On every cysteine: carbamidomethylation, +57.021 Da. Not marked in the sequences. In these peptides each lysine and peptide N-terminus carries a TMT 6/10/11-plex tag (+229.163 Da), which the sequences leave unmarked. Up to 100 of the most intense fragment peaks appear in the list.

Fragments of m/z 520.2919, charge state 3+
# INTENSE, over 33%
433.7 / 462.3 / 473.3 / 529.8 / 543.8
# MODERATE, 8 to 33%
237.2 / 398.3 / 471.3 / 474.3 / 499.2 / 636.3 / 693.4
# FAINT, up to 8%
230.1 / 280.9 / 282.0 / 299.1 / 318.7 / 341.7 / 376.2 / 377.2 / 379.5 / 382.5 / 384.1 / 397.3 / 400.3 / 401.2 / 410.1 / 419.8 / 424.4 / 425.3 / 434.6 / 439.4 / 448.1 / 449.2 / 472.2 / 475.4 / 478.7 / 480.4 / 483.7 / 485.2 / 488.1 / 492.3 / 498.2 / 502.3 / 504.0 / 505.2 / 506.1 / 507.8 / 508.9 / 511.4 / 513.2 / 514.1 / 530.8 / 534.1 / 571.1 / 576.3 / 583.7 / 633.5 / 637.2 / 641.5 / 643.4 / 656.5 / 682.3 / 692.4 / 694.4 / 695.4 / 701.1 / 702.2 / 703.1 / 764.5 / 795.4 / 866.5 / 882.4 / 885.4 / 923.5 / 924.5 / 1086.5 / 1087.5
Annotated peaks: 376.2 y1, 473.3 y2, 237.2 y2++, 636.3 y3, 318.7 y3++, 693.4 y4, 764.5 y5, 341.7 b4++, 795.4 b5, 398.3 b5++, 433.7 b6++, 923.5 b7, 462.3 b7++, 1086.5 b8, 543.8 b8++, 377.2 y1 M+1, 474.3 y2 M+1, 637.2 y3 M+1, 694.4 y4 M+1, 924.5 b7 M+1, 1087.5 b8 M+1
Best match: GHEELAGYPK [99%]
Calculated monoisotopic mass: 1557.8557 Da
Bonds covered: 6 of 9
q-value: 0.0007
Residues the ladder does not order: G1-E4

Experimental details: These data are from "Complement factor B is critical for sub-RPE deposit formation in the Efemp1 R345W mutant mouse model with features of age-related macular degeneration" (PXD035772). Species of origin: Mus musculus. Enzyme: trypsin. Instrument: Orbitrap Fusion Lumos; fragmentation: CID. The fragment scans are low resolution (about ±0.5 m/z).